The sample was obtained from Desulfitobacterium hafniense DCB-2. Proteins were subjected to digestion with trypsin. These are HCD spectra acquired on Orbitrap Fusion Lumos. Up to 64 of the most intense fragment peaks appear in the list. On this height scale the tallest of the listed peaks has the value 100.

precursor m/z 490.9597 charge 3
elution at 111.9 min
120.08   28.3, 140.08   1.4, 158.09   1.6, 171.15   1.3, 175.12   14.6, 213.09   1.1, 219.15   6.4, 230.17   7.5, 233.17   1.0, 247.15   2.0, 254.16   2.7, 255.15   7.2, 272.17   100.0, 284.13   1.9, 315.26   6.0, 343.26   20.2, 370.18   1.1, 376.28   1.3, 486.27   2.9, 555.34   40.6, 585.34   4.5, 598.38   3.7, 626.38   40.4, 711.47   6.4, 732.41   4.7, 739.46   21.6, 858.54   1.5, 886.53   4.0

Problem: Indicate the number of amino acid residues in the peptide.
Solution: 11 residues.

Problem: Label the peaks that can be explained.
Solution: y(1) +R 175.12 | y(2) +P 272.17 | y(4) +VD 486.27 | y(5) +V 585.34 | y(6) +F 732.41 | b(1) +[+229.1629]-L 343.26 | b(3) +PD 555.34 | b(4) +A 626.38 | b(5) +L 739.46 | b(6) +F 886.53 | y(1)-NH3 158.09 | y(2)-H2O 254.16 | y(2)-NH3 255.15 | y(3)-NH3 370.18 | a(1) 315.26 | a(4) 598.38 | a(5) 711.47 | a(6) 858.54 | int(PD) 213.09 | int(FV-CO) 219.15 | int(FV) 247.15 | int(PDA) 284.13 | imm F 120.08 | intact tag 230.17

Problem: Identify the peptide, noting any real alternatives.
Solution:
  [+229.1629]-LPDALFVVDPR 0.99